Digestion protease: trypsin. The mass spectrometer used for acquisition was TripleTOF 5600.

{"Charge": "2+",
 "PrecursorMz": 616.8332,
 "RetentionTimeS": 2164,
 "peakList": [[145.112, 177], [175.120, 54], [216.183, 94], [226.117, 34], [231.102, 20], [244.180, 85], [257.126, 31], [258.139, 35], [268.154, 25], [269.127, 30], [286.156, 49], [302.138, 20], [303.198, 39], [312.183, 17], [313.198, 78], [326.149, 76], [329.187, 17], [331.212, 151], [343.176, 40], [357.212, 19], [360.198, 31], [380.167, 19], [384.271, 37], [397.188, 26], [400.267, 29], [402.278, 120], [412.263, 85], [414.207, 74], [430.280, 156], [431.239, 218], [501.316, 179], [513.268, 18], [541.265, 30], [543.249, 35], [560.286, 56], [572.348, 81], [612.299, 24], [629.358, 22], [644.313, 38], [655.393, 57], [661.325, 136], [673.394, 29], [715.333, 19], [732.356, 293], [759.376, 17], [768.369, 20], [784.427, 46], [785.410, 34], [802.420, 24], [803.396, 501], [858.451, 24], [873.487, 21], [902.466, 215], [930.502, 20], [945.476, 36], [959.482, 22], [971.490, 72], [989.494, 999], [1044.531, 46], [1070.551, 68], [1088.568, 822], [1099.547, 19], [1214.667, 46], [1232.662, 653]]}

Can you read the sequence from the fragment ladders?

The uncharged mass of the precursor at m/z 616.8332 (2+) is 1231.652 Da.

y series read C-terminus first; origin at water plus a proton (19.018):
y1 175.120: +156.102 = R
y3 360.198: +185.078 = a gap (could be A + N, or G + Q, in either order)
y4 431.239: +71.041 = A
y5 560.286: +129.047 = E
y6 661.325: +101.039 = T
y7 732.356: +71.031 = A
y8 803.396: +71.040 = A
y9 902.466: +99.070 = V
y10 989.494: +87.028 = S
How far from the last y ion to MH+? 243.17 = V with the terminal +144.10

b fragments, read from the N-terminus, starting with one proton (1.007):
b1 244.180: +243.173 = V with the terminal +144.10
b2 331.212: +87.032 = S
b3 430.280: +99.068 = V
b4 501.316: +71.036 = A
b5 572.348: +71.032 = A
b6 673.394: +101.046 = T
b8 873.487: +200.093 = a gap (could be A + E, in either order)
b9 930.502: +57.015 = G
Gap between the last b ion and the whole peptide (MH+, less water): 284.15 = a gap (could be F + H, or Q + R, in either order)

b 930.502 plus y 175.120 differs from the neutral mass plus two protons by 128.04 = Q

Match = (itraq4)-VSVAATEAGQR, mass (calc.) = 1231.664 Da.

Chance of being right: 0.99
Peak assignments: 175.120 y1+, 216.183 a1+, 244.180 b1+, 257.126 internal AGQ, 286.156 y2-NH3+, 302.138 internal ATE, 313.198 b2-H2O+, 331.212 b2+, 343.176 y3-NH3+, 360.198 y3+, 402.278 a3+, 412.263 b3-H2O+, 414.207 y4-NH3+, 430.280 b3+, 431.239 y4+, 501.316 b4+, 543.249 y5-NH3+, 560.286 y5+, 572.348 b5+, 655.393 b6-H2O+, 661.325 y6+, 673.394 b6+, 715.333 y7-NH3+, 732.356 y7+, 784.427 b7-H2O+, 803.396 y8+, 873.487 b8+, 902.466 y9+, 930.502 b9+, 971.490 y10-H2O+, 989.494 y10+